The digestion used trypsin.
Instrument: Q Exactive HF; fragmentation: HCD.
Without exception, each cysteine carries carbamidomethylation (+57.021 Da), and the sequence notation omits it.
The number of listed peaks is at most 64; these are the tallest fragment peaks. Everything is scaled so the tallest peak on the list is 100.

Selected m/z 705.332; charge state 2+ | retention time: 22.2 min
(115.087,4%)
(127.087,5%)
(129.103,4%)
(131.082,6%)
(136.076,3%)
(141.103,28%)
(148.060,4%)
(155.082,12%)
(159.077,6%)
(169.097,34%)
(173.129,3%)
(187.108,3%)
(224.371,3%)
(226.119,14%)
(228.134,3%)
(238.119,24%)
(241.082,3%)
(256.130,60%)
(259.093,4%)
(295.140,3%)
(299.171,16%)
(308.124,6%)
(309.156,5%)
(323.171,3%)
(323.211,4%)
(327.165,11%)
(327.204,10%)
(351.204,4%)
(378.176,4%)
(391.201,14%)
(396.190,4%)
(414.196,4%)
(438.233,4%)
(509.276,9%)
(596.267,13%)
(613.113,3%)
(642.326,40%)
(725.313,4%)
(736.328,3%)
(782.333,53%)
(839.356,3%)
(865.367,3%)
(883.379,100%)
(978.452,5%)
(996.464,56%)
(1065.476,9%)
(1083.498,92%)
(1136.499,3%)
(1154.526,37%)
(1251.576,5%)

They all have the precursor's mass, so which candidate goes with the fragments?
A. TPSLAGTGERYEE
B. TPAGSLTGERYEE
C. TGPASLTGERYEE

Candidate C.

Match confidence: 99%
Matched peaks:
883.379,y7
1083.498,y9
256.130,b3
996.464,y8
782.333,y6
1154.526,y10
169.097,int. PA
141.103,int. PA-CO
238.119,b3-H2O
299.171,a4
226.119,int. GPA
596.267,y4
155.082,int. GP
327.165,b4
1065.476,y9-H2O
509.276,b6-H2O
159.077,b2
131.082,a2
1251.576,y11
978.452,y8-H2O
127.087,int. GP-CO
309.156,b4-H2O
259.093,y2-H2O
396.190,b5-H2O
148.060,y1
414.196,b5
725.313,y5
136.076,imm. Y
865.367,y7-H2O
228.134,a3